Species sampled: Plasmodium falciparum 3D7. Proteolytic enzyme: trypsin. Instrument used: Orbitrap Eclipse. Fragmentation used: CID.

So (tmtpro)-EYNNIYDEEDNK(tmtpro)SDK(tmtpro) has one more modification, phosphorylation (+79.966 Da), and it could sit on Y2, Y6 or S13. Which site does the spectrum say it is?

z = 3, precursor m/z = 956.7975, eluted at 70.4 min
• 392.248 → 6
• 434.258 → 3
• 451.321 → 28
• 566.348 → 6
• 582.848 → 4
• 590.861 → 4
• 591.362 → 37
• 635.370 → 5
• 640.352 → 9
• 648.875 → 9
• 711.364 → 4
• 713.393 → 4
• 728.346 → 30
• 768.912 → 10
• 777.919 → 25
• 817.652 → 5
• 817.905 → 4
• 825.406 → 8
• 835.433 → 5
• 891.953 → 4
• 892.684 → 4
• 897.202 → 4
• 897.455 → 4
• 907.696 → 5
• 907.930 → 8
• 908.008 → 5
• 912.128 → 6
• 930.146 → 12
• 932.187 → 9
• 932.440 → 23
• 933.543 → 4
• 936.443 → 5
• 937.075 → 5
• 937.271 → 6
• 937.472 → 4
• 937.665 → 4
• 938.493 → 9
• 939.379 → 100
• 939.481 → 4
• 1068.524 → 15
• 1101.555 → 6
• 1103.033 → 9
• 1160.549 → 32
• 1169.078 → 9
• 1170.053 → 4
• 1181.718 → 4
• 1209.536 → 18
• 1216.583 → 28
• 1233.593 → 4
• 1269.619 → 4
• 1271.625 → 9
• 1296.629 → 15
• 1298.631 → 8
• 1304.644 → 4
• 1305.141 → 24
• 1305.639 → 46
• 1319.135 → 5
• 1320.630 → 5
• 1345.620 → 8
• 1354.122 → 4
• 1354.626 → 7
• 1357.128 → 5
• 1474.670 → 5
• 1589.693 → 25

The fragment evidence, b12(2+) at 1068.524, b7 at 1216.583 and b10 at 1589.693, agrees with S13 but not with Y6. Localization to S13 is in line with b12(2+) at 1068.524, b7 at 1216.583 and b10 at 1589.693; localization to Y2 is not. The site turns out to be S13: (tmtpro)-EYNNIYDEEDNK(tmtpro)S(ph)DK(tmtpro).

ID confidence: 99%
Fragment matches: 591.362 y5-H3PO4(2+); 1160.549 b14-H3PO4(2+); 1216.583 b7; 451.321 y1; 777.919 y8-H3PO4(2+); 1589.693 b10; 1209.536 b14(2+); 1068.524 b12(2+); 648.875 y6-H3PO4(2+); 640.352 y5(2+); 1103.033 b13-H3PO4(2+); 938.493 b5; 1169.078 y14-H3PO4(2+); 825.406 b4; 1345.620 b8; 566.348 y2; 1101.555 b6; 1474.670 b9; 835.433 y9-H3PO4(2+); 635.370 y3-H3PO4; 713.393 y7-H3PO4(2+); 817.905 y8-H2O(2+); 711.364 b3; 1181.718 y5-H3PO4; 434.258 b1